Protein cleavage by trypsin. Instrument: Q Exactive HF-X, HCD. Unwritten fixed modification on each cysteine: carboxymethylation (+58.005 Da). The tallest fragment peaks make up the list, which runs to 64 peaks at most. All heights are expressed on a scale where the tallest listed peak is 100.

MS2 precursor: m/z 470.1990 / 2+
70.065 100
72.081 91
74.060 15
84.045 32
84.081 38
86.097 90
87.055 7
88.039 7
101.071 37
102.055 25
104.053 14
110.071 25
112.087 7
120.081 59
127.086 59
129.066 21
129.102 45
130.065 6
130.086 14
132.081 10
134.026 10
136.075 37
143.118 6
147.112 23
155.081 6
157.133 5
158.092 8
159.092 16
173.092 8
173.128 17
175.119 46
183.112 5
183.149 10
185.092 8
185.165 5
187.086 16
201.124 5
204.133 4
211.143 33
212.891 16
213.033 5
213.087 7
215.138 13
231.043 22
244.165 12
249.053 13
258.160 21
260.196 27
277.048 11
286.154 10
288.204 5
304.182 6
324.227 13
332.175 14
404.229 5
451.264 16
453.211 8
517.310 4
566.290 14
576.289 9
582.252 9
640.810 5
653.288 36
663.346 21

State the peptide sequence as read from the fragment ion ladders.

The precursor at m/z 470.1990 with charge 2+ has a neutral mass of 938.383 Da.

With water plus a proton (19.018) as the starting point, the y ladder from the C-terminus reads:
y1 175.119: +156.101 = R
y2 288.204: +113.085 = L/I
y3 451.264: +163.060 = Y
y4 566.290: +115.026 = D
y5 663.346: +97.056 = P
Beyond the last y ion, up to the whole peptide (MH+): 276.04 = tentatively C(+58.01) + D, order unknown

Putting the steps together: [276.04]PDYLR. This is not a full sequence. Leu and Ile weigh the same, so both are written L.

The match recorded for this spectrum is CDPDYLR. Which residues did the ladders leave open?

276.04 = C[Carboxymethyl]D (calculated 276.042)
The whole peptide comes to 938.380 Da, against 938.383 measured.

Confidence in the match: high
Fragment matches: 70.065 (imm(P)), 86.097 (imm(L/I)), 175.119 (y1), 136.075 (imm(Y)), 663.346 (y5), 451.264 (y3), 332.175 (y5++), 566.290 (y4), 249.053 (a2), 277.048 (b2), 134.026 (a1), 158.092 (y1-NH3), 112.087 (imm(R-NH3)), 88.039 (imm(D)), 288.204 (y2)